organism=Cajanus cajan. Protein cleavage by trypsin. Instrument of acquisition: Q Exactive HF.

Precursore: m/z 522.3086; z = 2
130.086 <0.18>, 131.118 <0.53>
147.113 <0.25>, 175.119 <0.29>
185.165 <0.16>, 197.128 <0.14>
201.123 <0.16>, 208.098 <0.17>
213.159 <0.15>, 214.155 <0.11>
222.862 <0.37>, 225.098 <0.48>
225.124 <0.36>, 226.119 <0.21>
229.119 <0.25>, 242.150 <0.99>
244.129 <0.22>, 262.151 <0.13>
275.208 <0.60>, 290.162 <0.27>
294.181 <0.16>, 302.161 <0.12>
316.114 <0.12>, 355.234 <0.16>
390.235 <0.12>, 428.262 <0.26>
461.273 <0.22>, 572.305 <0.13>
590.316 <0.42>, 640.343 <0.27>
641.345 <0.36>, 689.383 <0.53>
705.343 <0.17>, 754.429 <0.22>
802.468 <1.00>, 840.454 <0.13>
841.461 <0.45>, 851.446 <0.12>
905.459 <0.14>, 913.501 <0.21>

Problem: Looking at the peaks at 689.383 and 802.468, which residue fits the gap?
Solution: Between the peaks lies a gap of 113.085, matching leucine or isoleucine (L/I), for which the residue mass is 113.084.

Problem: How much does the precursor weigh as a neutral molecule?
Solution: The expression (m/z − 1.00728) × 2 evaluates to 1042.603 Da.

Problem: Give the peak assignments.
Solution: y1 at 147.113, y2 at 275.208, y3 at 390.235, y4 at 461.273, y5 at 590.316, y6 at 689.383, y7 at 802.468, b2 at 242.150, b3 at 355.234, y1-NH3 at 130.086, y5-H2O at 572.305, y8-NH3 at 913.501, b2-NH3 at 225.124, a2 at 214.155, LV-CO internal at 185.165, VE-CO internal at 201.123, LV internal at 213.159, VE internal at 229.119, DK internal at 244.129, EAD internal at 316.114

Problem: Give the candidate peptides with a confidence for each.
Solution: LQLVEADKK
Reliability: 99%
Other possibilities: -